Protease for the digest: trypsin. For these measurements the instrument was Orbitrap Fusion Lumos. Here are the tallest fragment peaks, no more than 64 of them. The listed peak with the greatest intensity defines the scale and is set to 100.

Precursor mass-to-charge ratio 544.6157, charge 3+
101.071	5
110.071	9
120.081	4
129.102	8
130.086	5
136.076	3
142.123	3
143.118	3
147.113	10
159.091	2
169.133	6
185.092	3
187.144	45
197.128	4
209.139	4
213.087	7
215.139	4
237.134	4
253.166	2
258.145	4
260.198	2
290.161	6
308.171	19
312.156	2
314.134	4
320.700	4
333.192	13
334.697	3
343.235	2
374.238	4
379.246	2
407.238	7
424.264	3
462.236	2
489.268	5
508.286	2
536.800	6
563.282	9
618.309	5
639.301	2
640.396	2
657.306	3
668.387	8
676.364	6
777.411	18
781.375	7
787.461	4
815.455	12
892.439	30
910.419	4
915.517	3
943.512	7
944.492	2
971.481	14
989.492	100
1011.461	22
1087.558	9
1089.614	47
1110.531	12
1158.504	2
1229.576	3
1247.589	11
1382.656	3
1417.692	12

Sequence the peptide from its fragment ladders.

The neutral mass is 1630.825 Da for the 3+ precursor at m/z 544.6157.

y ladder as read from the C-terminus, with water plus a proton (19.018) as the base:
y1 147.113: +128.095 = K
y2 260.198: +113.085 = L/I
y3 374.238: +114.040 = N
y4 489.268: +115.030 = D
y5 618.309: +129.041 = E
y6 781.375: +163.066 = Y
y7 910.419: +129.044 = E
y8 1011.461: +101.042 = T
y9 1110.531: +99.070 = V
y10 1247.589: +137.058 = H
y12 1417.692: +170.103 = possibly A + V, or G + L/I (order not shown)
From the final y ion to the whole peptide (MH+): 214.14 = possibly L/I + T (order not shown)

Partial sequence: [214.14][170.103]HVTEYEDNLK. L stands for leucine or isoleucine, which have the same mass.

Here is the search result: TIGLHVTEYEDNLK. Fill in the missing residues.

TI weighs 214.132, for the gap of 214.14.
GL weighs 170.106, for the gap of 170.103.
Whole peptide: calculated 1630.820 Da, measured 1630.825.

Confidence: firm
Fragment annotation: 147.113: y1 | 260.198: y2 | 374.238: y3 | 489.268: y4 | 618.309: y5 | 781.375: y6 | 910.419: y7 | 1011.461: y8 | 1110.531: y9 | 1247.589: y10 | 1417.692: y12 | 215.139: b2 | 129.102: y1-H2O | 130.086: y1-NH3 | 1229.576: y10-H2O | 197.128: b2-H2O | 563.282: b10-H2O^2+ | 187.144: a2 | 308.171: int(GLH) | 407.238: int(GLHV) | 110.071: H immonium | 136.076: Y immonium